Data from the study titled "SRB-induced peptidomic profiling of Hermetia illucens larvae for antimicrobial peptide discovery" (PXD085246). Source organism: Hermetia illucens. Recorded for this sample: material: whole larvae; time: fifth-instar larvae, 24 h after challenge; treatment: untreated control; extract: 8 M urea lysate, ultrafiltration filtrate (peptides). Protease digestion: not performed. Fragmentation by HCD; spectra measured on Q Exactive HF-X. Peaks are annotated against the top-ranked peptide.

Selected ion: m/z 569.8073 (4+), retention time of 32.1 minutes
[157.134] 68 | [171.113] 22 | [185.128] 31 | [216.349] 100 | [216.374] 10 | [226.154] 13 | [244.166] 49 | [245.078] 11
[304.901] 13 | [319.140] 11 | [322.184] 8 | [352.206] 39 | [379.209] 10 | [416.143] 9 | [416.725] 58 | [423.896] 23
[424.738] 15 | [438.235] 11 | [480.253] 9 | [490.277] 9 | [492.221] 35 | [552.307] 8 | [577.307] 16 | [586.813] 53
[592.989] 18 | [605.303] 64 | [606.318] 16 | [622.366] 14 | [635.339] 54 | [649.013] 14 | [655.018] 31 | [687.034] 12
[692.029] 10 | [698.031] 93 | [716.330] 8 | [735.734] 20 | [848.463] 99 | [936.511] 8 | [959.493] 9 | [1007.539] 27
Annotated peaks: 322.184: y2 | 352.206: y5²⁺ | 416.725: y6²⁺ | 586.813: y9²⁺ | 635.339: y10²⁺ | 423.896: y10³⁺ | 592.989: y14³⁺ | 655.018: y15³⁺ | 698.031: y16³⁺ | 735.734: y17³⁺ | 185.128: b2 | 1007.539: b8 | 157.134: a2 | 226.154: internal PK | 245.078: internal DE | 438.235: internal PPKD
First choice: ALEWIRTHPPKDEPQRRF
Posterior probability: 99%
Alternative assignments: none found
PTMs: none | Molecular formula: C103H158N32O27 | Precursor mass error: +1.2 ppm | From protein: Uncharacterized protein (HERILL_LOCUS5470, A0A7R8UKM0) | Protein positions: 104-121 | Protein's organism: Hermetia illucens | Neutral mass: 2275.200 Da